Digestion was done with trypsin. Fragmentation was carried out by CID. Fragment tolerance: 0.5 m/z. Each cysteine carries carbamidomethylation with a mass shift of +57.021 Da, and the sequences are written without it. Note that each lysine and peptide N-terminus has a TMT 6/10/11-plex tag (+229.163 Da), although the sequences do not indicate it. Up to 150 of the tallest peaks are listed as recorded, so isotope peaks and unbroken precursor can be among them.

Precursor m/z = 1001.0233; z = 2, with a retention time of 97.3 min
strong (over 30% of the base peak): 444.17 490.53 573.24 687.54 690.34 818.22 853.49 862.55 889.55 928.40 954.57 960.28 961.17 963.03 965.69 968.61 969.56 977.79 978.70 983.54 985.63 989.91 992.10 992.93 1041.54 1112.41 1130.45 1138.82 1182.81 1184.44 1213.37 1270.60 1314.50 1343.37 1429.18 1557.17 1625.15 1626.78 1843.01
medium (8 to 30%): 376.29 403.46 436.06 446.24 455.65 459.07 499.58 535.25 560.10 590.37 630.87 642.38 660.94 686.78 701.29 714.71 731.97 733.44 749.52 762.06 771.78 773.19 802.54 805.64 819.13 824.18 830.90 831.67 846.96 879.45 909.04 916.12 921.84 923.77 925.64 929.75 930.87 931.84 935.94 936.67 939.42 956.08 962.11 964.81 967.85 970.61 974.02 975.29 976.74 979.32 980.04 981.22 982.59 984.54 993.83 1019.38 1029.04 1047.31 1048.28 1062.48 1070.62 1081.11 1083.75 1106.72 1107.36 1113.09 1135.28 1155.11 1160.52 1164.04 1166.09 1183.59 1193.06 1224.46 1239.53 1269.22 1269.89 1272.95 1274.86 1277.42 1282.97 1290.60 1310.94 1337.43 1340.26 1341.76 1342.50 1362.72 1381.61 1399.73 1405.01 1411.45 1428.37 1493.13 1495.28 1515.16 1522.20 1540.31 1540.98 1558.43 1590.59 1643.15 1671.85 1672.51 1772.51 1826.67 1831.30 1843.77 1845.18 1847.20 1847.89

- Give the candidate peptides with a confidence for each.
  VDENMAASTYSLNK
Confidence in the match: 99%

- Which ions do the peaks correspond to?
  376.29 -> y1 | 444.17 -> b2 | 573.24 -> b3 | 690.34 -> y4 | 818.22 -> b5 | 819.13 -> b5 iso1 | 853.49 -> y5 | 889.55 -> b6 | 954.57 -> y6 | 960.28 -> b7 | 992.10 -> precursor-18(2+) | 1041.54 -> y7 | 1047.31 -> b8 | 1048.28 -> b8 iso1 | 1112.41 -> y8 | 1130.45 -> b9-18 | 1314.50 -> y10 | 1381.61 -> b11-17

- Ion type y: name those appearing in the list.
  y1, y4, y5, y6, y7, y8 and y10.

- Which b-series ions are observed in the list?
  b2, b3, b5, b6, b7 and b8.